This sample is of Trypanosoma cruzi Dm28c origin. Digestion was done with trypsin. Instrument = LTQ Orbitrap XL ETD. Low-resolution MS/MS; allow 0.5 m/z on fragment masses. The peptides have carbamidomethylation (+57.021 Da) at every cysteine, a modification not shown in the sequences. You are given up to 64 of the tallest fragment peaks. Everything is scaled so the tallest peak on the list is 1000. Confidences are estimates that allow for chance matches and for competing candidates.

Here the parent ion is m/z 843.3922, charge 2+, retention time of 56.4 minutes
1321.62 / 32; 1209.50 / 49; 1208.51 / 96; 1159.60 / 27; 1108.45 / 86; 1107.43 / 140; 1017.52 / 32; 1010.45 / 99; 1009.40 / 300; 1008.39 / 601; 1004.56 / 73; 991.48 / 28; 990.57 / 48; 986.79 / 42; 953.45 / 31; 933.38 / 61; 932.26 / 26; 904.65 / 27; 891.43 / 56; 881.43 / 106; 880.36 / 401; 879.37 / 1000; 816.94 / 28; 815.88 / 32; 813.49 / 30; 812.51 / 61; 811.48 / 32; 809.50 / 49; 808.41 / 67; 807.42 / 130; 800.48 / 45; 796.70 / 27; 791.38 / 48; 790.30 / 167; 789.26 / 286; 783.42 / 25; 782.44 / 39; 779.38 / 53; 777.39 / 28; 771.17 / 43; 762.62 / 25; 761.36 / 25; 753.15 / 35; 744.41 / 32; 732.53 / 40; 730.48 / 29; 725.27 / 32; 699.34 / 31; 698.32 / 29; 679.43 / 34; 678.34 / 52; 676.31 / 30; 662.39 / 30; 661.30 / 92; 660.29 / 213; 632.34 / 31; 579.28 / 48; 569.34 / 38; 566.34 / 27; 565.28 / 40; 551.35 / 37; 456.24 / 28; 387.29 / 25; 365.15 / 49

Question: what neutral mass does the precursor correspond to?
1684.770 Da; that is (m/z − 1.00728) times 2.

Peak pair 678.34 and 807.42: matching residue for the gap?
Subtraction gives 129.08, which matches the residue mass of glutamate (E) (129.04).

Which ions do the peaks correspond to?
565.28 is y4, 725.27 is y5 +C, 782.44 is y6 +G, 879.37 is y7 +P, 1008.39 is y8 +E, 1107.43 is y9 +V, 1208.51 is y10 +T, 1321.62 is y11 +L, 365.15 is b3 +GFC, 579.28 is b5 +LT, 678.34 is b6 +V, 807.42 is b7 +E, 660.29 is b6-H2O, 789.26 is b7-H2O, 779.38 is a7, 661.30 is b6-H2O isotope, 783.42 is y6 isotope, 790.30 is b7-H2O isotope, 808.41 is b7 isotope, 880.36 is y7 isotope, 1009.40 is y8 isotope, 1108.45 is y9 isotope, 1209.50 is y10 isotope

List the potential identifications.
GFCLTVEPGCYINR
Posterior probability: 99%

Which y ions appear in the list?
y4, y5, y6, y7, y8, y9, y10 and y11.